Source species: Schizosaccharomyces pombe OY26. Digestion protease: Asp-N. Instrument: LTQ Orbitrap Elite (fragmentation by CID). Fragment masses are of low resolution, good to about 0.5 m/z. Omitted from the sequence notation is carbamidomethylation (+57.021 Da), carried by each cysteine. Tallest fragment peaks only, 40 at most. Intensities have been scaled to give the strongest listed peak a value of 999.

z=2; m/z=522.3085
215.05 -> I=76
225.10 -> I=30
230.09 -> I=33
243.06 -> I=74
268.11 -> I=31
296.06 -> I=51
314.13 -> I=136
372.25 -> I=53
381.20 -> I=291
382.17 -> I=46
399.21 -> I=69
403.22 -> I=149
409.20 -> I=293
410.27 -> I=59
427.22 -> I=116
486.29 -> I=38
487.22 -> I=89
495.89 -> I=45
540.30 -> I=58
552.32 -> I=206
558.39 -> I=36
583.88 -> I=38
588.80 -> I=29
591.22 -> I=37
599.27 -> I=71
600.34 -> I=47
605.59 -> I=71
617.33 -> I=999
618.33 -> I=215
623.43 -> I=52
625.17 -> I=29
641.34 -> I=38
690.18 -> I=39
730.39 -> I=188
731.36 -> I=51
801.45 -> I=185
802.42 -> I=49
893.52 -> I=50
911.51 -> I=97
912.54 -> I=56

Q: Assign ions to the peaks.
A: a2 at 215.05 | b2-H2O at 225.10 | b2 at 243.06 | b3-H2O at 296.06 | b3 at 314.13 | a4 at 399.21 | y4 at 403.22 | b4-H2O at 409.20 | b4-H2O iso1 at 410.27 | b4 at 427.22 | y5-H2O at 486.29 | y5-NH3 at 487.22 | b5 at 540.30 | y6-H2O at 599.27 | y6 at 617.33 | y6 iso1 at 618.33 | b6-H2O at 623.43 | b6 at 641.34 | y7 at 730.39 | y7 iso1 at 731.36 | y8 at 801.45 | y8 iso1 at 802.42 | b9-H2O at 893.52 | b9 at 911.51 | b9 iso1 at 912.54

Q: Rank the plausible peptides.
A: ELAILTKAAN
ID confidence: 99%
Next best: n/a